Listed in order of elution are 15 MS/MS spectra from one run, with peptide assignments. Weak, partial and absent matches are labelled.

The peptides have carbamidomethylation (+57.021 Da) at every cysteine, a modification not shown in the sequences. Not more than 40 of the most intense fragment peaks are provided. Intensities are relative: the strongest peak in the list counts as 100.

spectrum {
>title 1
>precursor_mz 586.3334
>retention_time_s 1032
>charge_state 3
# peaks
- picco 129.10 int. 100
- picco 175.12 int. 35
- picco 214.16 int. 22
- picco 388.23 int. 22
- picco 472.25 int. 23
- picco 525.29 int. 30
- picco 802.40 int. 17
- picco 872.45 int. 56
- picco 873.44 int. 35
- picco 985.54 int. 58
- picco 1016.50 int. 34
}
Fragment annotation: y1 (175.12) | y4 (472.25) | y8 (872.45) | y9 (985.54)
Leading candidate: RGKPPVHLADLTPAER
Conf.: good, 90%
Also possible: n/a
Mods: none | Chemical formula: C77H129N25O22 | Mass error: +2.3 ppm | Explained intensity: 40% | Source protein: Probable dual-specificity RNA methyltransferase RlmN (rlmN, A0A4Y4BAH4)

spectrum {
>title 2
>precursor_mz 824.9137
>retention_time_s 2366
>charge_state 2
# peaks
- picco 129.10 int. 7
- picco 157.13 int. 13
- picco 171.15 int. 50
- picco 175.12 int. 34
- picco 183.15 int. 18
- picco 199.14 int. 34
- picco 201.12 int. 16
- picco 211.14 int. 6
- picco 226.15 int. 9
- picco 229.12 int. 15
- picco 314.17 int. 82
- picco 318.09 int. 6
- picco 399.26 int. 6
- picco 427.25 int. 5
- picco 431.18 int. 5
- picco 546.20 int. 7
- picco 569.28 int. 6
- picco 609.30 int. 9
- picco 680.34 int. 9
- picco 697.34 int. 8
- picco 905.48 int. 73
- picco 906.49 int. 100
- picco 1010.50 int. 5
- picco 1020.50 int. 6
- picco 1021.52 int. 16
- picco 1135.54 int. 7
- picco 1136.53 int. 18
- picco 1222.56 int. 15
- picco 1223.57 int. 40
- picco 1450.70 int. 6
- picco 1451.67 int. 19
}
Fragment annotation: a2 (171.15) | y1 (175.12) | b2 (199.14) | internal LS (201.12) | internal PK (226.15) | internal DL (229.12) | b3 (314.17) | internal SDD (318.09) | a4 (399.26) | b4 (427.25) | internal DLSD (431.18) | y5 (609.30) | y6 (680.34) | y8 (905.48) | y9 (1020.50) | y10 (1135.54) | y11 (1222.56) | y13 (1450.70)
Leading candidate: VVDLSDDPKASAFER
Conf.: firm, 99%
Also possible: n/a
Mods: none | Chemical formula: C71H113N19O26 | Mass error: +1.5 ppm | Explained intensity: 60%

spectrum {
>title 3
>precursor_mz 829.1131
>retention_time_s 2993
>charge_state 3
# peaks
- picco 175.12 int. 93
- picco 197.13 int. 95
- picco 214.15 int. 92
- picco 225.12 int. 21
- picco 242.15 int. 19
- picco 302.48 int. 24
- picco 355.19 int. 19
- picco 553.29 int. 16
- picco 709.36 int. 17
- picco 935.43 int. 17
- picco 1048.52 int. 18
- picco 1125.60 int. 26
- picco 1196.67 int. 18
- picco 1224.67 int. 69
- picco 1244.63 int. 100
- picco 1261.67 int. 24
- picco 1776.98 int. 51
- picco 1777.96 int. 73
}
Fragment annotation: y1 (175.12) | internal VP (197.13) | a2 (214.15) | b2-NH3 (225.12) | b2 (242.15) | y5++ (355.19) | y5 (709.36) | y7-NH3 (935.43) | y8-NH3 (1048.52) | b10 (1125.60) | b11 (1224.67) | y10-NH3 (1244.63) | y10 (1261.67) | b16 (1776.98)
Leading candidate: QLGSLNREQVVPVIQDTYNRR
Conf.: tentative, 40%
Also possible: QLGSINREQVVPVIQDTYNRR - tentative, 40%; QLGSLNREQVVPVLQDTYNRR - speculative, 10%
These differ only by I and L, which have the same mass.

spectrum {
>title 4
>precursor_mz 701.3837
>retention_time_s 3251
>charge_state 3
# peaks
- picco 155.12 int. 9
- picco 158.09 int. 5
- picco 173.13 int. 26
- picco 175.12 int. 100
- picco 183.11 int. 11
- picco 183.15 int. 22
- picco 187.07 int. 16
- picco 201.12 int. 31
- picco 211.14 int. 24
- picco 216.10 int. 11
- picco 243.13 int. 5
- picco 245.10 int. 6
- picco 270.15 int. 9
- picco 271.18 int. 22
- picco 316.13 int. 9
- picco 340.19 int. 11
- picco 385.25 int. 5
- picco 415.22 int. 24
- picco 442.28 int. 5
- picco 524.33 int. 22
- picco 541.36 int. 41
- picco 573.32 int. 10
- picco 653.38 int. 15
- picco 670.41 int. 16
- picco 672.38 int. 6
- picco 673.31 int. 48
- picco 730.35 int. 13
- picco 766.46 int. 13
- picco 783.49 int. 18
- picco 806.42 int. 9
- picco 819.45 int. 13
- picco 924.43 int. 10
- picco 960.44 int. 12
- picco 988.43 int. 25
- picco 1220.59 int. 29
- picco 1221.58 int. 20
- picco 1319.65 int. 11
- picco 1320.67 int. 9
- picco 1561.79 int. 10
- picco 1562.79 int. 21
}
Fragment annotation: y1-NH3 (158.09) | a2 (173.13) | y1 (175.12) | b2-H2O (183.11) | internal PL-CO (183.15) | b2 (201.12) | internal PL (211.14) | internal SQ (216.10) | internal IE (243.13) | b3-H2O (270.15) | y4++ (271.18) | internal IEP (340.19) | y4-NH3 (524.33) | y4 (541.36) | y5-NH3 (653.38) | y5 (670.41) | y6-NH3 (766.46) | y6 (783.49) | b10 (1220.59) | b11 (1319.65) | b13 (1561.79)
Leading candidate: LSSQLDRYQEVIEPLRR
Conf.: good, 90%
Also possible: n/a
Mods: none | Chemical formula: C91H152N28O29 | Mass error: +0.6 ppm | Explained intensity: 63%

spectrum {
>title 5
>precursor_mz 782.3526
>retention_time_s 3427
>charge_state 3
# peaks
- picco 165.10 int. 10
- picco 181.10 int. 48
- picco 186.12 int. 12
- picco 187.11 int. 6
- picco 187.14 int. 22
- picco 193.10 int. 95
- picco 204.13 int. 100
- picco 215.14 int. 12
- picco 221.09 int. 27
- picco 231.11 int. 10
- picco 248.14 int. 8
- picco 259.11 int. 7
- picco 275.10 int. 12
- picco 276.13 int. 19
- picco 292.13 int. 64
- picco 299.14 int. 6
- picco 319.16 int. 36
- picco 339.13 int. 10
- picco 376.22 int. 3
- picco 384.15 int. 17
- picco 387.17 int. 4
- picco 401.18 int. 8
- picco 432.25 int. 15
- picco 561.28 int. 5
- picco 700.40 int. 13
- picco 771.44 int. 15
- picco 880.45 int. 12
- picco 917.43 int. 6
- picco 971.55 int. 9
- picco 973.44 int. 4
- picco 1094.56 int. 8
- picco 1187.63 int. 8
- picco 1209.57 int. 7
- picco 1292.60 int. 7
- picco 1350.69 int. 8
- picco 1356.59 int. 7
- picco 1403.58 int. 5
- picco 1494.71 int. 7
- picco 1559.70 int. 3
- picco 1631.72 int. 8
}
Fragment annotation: y2-H2O (186.12) | y2-NH3 (187.11) | a2 (193.10) | y2 (204.13) | b2 (221.09) | internal QF-CO (248.14) | internal QF (276.13) | internal YQ (292.13) | y3 (319.16) | b3 (384.15) | y4 (432.25) | y5 (561.28) | y7 (880.45) | y15++ (917.43) | y9 (1094.56) | y10 (1209.57) | y11 (1356.59) | y13-CH4SO (1494.71)
Leading candidate: GYYQFQTTM[Oxidation]DVDRYEIDGK
Conf.: firm, 99%
Also possible: n/a
Mods: oxidation on M9 | Chemical formula: C103H149N25O36S | Mass error: +1.8 ppm | Explained intensity: 66%
Apparently also in the isolation window: TIYSESIAPNLTAGK/2 at m/z 782.91, with b2 (215.14) | y4 (376.22) | y7 (700.40) | y8 (771.44) | y10 (971.55) | y12 (1187.63) | y13 (1350.69)

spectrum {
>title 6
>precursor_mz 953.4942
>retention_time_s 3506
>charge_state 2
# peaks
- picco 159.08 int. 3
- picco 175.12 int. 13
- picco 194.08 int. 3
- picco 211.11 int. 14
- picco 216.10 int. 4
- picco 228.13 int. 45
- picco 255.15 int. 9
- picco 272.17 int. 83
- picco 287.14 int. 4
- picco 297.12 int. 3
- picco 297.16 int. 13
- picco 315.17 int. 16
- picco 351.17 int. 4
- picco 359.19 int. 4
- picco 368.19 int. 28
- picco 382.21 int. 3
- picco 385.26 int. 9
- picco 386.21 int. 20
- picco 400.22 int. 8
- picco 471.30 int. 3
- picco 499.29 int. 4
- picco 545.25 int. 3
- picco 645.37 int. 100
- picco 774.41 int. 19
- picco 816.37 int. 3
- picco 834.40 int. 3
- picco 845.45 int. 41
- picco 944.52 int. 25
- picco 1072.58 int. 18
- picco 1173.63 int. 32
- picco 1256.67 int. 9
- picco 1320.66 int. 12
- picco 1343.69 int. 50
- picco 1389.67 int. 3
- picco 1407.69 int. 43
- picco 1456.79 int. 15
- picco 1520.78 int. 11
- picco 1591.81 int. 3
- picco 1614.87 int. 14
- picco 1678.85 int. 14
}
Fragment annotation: internal SA (159.08) | y1 (175.12) | b2-NH3 (211.11) | internal QS (216.10) | b2 (228.13) | y2-NH3 (255.15) | y2 (272.17) | internal QSA (287.14) | b3-H2O (297.16) | b3 (315.17) | internal SAIS (359.19) | b4-H2O (368.19) | y3 (385.26) | b4 (386.21) | internal QSAI (400.22) | a5 (471.30) | b5 (499.29) | y5 (645.37) | y6 (774.41) | b8 (834.40) | y7 (845.45) | y8 (944.52) | y9 (1072.58) | y10 (1173.63) | y11-CH4SO (1256.67) | y11 (1320.66) | y12-CH4SO (1343.69) | y12 (1407.69) | y13-CH4SO (1456.79) | y13 (1520.78) | y14 (1591.81) | y15 (1678.85)
Leading candidate: VQSAISM[Oxidation]TQVAEPYIPR
Conf.: firm, 99%
Also possible: n/a
Mods: oxidation on M7 | Chemical formula: C83H136N22O27S | Mass error: +3.8 ppm | Explained intensity: 95%

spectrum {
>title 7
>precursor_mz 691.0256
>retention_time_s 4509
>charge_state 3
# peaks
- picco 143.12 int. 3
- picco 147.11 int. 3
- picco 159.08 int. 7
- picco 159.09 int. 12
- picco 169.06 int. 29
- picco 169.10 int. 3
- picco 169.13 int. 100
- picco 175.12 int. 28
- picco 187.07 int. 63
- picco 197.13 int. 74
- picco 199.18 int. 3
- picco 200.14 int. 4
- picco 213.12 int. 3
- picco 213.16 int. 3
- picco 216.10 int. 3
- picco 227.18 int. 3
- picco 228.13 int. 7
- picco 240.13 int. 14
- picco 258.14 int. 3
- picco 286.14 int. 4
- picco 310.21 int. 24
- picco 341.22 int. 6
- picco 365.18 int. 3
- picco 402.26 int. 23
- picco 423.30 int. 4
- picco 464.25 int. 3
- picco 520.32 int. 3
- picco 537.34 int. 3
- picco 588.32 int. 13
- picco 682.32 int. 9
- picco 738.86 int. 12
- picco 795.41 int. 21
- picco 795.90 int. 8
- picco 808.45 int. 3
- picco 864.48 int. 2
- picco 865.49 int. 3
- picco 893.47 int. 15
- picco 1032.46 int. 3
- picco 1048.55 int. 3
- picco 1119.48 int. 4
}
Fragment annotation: a2 (159.08) | b2-H2O (169.06) | internal VP-CO (169.13) | y1 (175.12) | b2 (187.07) | internal VP (197.13) | internal II-CO (199.18) | internal IN-CO (200.14) | internal VI (213.16) | internal SQ (216.10) | internal II (227.18) | internal IN (228.13) | a3 (258.14) | b3 (286.14) | internal PVI (310.21) | internal IIN (341.22) | b4-H2O (365.18) | y3 (402.26) | internal PVII (423.30) | b5-H2O (464.25) | y5 (588.32) | y12++ (682.32) | y13++ (738.86) | y14++ (795.41) | y16++ (893.47) | y9-NH3 (1032.46) | y10-NH3 (1119.48)
Leading candidate: EGVPVIINLSQMSDADARR
Conf.: good, 90%
Also possible: n/a
Mods: none | Chemical formula: C86H147N27O30S | Mass error: +1.1 ppm | Explained intensity: 88% | Source protein: Cell division protein SepF (sepF, A0ACD4BAF6)

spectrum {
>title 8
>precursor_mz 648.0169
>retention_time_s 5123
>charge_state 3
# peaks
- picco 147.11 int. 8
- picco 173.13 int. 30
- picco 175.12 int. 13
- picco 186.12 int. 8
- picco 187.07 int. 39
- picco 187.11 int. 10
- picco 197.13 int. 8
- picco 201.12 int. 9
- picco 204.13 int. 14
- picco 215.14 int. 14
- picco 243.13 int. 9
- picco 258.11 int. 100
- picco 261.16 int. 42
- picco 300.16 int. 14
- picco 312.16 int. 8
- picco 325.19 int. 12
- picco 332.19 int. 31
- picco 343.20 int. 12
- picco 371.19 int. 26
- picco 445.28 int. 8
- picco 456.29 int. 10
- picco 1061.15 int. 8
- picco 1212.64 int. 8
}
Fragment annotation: y1 (147.11) | y2-H2O (186.12) | internal GE (187.07) | y2-NH3 (187.11) | internal TL-H2O (197.13) | y2 (204.13) | internal TL (215.14) | internal EL (243.13) | b3 (258.11) | y3 (261.16) | internal GEL (300.16) | y4 (332.19) | a4 (343.20) | b4 (371.19) | y5 (445.28)
Leading candidate: AGELVDDAVERGATLLAGGK
Conf.: good, 90%
Also possible: n/a
Mods: none | Chemical formula: C82H140N24O30 | Mass error: +6.3 ppm | Explained intensity: 78%

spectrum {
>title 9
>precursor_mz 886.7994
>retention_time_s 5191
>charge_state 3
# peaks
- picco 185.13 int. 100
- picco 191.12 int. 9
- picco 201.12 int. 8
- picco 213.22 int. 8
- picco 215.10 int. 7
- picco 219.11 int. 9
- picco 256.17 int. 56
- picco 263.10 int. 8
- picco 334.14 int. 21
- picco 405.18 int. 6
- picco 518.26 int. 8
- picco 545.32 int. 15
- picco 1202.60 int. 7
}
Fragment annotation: b2 (185.13) | internal AF-CO (191.12) | internal IS (201.12) | internal AF (219.11) | b3 (256.17) | internal FD (263.10) | internal AFD (334.14) | internal AAFD (405.18) | b5 (518.26) | y5 (545.32)
Leading candidate: LAAFDLEAEAENLRLQISEGKGQR
Conf.: tentative, 60%
Also possible: n/a

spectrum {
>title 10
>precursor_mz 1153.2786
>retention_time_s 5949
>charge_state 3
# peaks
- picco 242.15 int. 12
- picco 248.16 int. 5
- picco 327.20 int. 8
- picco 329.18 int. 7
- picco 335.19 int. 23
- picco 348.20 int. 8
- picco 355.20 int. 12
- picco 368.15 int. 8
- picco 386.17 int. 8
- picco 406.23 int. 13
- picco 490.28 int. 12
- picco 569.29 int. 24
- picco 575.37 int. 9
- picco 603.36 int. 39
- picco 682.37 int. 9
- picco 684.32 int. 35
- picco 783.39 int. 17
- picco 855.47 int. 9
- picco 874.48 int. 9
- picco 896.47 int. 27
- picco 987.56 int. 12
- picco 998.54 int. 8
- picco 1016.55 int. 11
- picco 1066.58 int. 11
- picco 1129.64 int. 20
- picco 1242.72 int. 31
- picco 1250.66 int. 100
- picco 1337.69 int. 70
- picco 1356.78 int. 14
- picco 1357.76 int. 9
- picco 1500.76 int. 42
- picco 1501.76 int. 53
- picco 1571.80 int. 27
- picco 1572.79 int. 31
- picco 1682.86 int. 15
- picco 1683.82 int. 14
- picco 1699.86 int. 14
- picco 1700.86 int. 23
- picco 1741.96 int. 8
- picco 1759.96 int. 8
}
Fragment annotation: internal IQ (242.15) | y2 (248.16) | internal INT (329.18) | y3 (335.19) | internal LPH (348.20) | internal PSGI (355.20) | y4 (406.23) | b5 (490.28) | y5 (569.29) | a6 (575.37) | b6 (603.36) | y6 (684.32) | y7 (783.39) | y8 (896.47) | b11-H2O (998.54) | b11 (1016.55) | y10 (1066.58) | b12 (1129.64) | b13 (1242.72) | y12 (1250.66) | y13 (1337.69) | b14 (1356.78) | y14 (1500.76) | y14 M+1 (1501.76) | y15 (1571.80) | y16 (1699.86) | y16 M+1 (1700.86) | b18-NH3 (1741.96)
Leading candidate: AALPHLPAGSTIINTTSIQAYSPSGILVDYASTK
Conf.: firm, 99%
Also possible: n/a
Mods: none | Chemical formula: C155H249N39O50 | Mass error: -0.0 ppm | Explained intensity: 83%

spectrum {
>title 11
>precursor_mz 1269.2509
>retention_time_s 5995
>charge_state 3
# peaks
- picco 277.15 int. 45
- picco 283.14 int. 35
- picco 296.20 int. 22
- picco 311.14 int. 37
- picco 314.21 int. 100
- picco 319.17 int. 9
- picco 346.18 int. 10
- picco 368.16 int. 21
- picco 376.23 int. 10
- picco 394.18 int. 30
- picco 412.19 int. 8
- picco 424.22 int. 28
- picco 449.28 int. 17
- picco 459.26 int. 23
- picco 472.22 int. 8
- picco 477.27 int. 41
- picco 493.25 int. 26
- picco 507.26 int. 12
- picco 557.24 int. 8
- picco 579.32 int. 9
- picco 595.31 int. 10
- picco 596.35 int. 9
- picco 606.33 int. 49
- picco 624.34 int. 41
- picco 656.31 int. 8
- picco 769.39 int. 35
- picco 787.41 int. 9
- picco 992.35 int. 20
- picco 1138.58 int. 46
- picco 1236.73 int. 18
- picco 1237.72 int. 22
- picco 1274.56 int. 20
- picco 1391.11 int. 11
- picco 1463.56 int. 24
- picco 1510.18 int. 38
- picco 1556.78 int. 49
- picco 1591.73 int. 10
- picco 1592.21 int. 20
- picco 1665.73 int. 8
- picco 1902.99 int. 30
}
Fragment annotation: internal LY (277.15) | internal YF-CO (283.14) | b3-H2O (296.20) | internal YF (311.14) | b3 (314.21) | internal VLY (376.23) | internal LYF (424.22) | a4 (449.28) | b4-H2O (459.26) | internal PAAMT (472.22) | b4 (477.27) | b5-H2O (606.33) | b5 (624.34) | b6-H2O (769.39) | b6 (787.41) | y11 (1138.58) | y23++ (1274.56) | y28++ (1510.18) | y14 (1556.78)
Leading candidate: TVLYFYPAAMTPGCTTEACDFRDSISSLQGAGYR
Conf.: tentative, 60%
Also possible: n/a

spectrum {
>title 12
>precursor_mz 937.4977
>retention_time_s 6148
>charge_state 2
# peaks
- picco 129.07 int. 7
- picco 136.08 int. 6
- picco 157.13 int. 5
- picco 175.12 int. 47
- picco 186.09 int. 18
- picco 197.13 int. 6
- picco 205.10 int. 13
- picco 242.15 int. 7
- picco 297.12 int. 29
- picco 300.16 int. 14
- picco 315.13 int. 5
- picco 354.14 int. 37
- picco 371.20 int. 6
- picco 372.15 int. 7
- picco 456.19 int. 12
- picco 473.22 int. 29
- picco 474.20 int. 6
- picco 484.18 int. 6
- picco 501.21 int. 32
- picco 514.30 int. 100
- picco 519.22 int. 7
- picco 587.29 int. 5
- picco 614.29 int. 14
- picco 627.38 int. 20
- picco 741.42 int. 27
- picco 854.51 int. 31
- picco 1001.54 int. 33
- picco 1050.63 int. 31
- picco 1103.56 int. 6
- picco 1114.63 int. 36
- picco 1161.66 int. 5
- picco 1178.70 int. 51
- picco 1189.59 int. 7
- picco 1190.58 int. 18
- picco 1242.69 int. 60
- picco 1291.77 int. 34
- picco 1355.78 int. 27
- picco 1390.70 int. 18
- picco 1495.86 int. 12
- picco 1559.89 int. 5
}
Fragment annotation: y1 (175.12) | internal GQ (186.09) | internal GF (205.10) | internal IQ (242.15) | b3-H2O (297.12) | b3 (315.13) | b4-H2O (354.14) | b4 (372.15) | b5-H2O (501.21) | y4 (514.30) | b5 (519.22) | b6-H2O (614.29) | y5 (627.38) | y6 (741.42) | y7 (854.51) | y8 (1001.54) | y9-CH4SO (1050.63) | y9 (1114.63) | y10-CH4SO (1178.70) | y10 (1242.69) | y11-CH4SO (1291.77) | y11 (1355.78) | y13-CH4SO (1495.86)
Leading candidate: EGQGFIQLM[Oxidation]LNLPLER
Conf.: firm, 99%
Also possible: n/a
Mods: oxidation on M9 | Chemical formula: C83H136N22O25S | Mass error: +2.2 ppm | Explained intensity: 81%

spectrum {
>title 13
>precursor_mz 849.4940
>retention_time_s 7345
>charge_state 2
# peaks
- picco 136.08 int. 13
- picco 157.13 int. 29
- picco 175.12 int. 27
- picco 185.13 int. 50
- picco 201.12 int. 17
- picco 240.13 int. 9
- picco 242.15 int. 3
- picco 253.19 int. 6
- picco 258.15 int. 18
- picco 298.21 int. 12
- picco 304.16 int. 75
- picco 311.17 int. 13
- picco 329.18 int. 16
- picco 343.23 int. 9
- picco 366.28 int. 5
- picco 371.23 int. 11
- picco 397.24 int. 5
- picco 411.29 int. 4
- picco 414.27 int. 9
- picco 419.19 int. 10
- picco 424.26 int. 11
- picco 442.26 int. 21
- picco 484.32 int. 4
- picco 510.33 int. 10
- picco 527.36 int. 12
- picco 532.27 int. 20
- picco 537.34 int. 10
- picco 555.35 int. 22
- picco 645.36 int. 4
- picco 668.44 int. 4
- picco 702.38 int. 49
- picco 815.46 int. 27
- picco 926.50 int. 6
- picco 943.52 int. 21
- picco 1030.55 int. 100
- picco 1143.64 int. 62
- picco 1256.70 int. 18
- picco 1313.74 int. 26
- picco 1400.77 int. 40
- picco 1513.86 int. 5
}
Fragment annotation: a2 (157.13) | y1 (175.12) | b2 (185.13) | internal LS (201.12) | internal LSG-H2O (240.13) | internal QI (242.15) | internal LSG (258.15) | b3 (298.21) | y2 (304.16) | internal LSQ-H2O (311.17) | internal LSQ (329.18) | internal LLSG (371.23) | a5 (414.27) | y3 (419.19) | b5-H2O (424.26) | b5 (442.26) | a6 (527.36) | y4 (532.27) | b6-H2O (537.34) | b6 (555.35) | y5 (645.36) | b7 (668.44) | y6 (702.38) | y7 (815.46) | y8-NH3 (926.50) | y8 (943.52) | y9 (1030.55) | y10 (1143.64) | y12 (1313.74) | y13 (1400.77) | y14 (1513.86)
Leading candidate: ALLSGLLSQIGILDER
Conf.: firm, 99%
Also possible: n/a
Mods: none | Chemical formula: C75H132N20O24 | Mass error: +0.7 ppm | Explained intensity: 91% | Source protein: ATP-dependent RNA helicase HrpA (hrpA, A0ACD4B3C7)

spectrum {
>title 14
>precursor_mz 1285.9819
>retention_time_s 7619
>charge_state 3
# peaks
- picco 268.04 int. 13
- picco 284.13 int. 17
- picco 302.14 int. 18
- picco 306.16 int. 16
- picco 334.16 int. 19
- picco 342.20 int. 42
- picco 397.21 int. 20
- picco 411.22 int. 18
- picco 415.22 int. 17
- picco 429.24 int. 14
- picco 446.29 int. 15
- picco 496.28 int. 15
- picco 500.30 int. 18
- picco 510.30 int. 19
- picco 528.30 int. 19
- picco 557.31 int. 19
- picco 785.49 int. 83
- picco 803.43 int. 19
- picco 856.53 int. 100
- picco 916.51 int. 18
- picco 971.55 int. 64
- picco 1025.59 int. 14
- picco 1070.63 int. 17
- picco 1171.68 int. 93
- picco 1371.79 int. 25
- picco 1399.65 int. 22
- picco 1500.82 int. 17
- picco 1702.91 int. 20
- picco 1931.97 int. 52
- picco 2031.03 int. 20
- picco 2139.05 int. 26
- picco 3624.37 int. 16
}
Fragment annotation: internal DAP (284.13) | internal DSV (302.14) | b3 (342.20) | b4-H2O (411.22) | internal LDSV (415.22) | b4 (429.24) | y4 (446.29) | b5-H2O (510.30) | b5 (528.30) | y7 (785.49) | b8 (803.43) | y8 (856.53) | b9 (916.51) | y9 (971.55) | y10 (1070.63) | y11 (1171.68) | y13 (1371.79) | y14 (1500.82) | y16 (1702.91) | y18 (1931.97) | y19 (2031.03)
Leading candidate: ILDSVFAGLAFYDGDGALVNDMAESITVDAPNKVTVK
Conf.: good, 90%
Also possible: n/a
Mods: none | Chemical formula: C172H271N41O57S | Mass error: -1.3 ppm | Explained intensity: 78% | Source protein: ABC transporter substrate-binding protein (MLI01_17770, A0A4Y4B843)

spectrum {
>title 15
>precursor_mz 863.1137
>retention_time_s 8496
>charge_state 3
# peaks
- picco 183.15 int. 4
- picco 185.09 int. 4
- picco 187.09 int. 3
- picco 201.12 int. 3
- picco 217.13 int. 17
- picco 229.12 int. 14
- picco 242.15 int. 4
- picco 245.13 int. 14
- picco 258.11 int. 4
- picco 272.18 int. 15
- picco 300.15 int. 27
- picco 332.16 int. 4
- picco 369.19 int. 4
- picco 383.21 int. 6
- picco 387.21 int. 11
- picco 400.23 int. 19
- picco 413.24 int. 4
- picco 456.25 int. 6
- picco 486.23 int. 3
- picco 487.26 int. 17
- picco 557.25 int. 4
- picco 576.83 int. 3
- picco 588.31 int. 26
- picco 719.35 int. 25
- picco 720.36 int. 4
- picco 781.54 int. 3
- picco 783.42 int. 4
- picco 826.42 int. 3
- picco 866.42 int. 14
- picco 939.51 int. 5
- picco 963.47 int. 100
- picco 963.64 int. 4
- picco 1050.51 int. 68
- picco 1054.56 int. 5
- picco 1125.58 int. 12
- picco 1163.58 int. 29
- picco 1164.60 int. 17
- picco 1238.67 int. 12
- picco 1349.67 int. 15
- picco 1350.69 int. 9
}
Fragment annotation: internal SP (185.09) | a2 (201.12) | internal PF-CO (217.13) | b2 (229.12) | internal LQ (242.15) | internal PF (245.13) | internal QE (258.11) | b3 (300.15) | internal SPF (332.16) | internal WLS-H2O (369.19) | y3-NH3 (383.21) | internal WLS (387.21) | y3 (400.23) | b4 (413.24) | y4 (487.26) | y5 (588.31) | y6 (719.35) | b7 (783.42) | y7 (866.42) | b9 (939.51) | y8 (963.47) | y9 (1050.51) | b10 (1054.56) | b11 (1125.58) | y10 (1163.58) | b12 (1238.67) | y11 (1349.67)
Leading candidate: LDALQELGVDAIWLSPFMTSPQR
Conf.: firm, 99%
Also possible: n/a
Mods: none | Chemical formula: C117H183N29O35S | Mass error: +1.6 ppm | Explained intensity: 85%

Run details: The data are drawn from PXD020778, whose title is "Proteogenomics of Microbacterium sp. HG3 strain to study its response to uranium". This sample is of Microbacterium sp. origin. Proteolytic enzyme: trypsin. Data acquired on Q Exactive HF.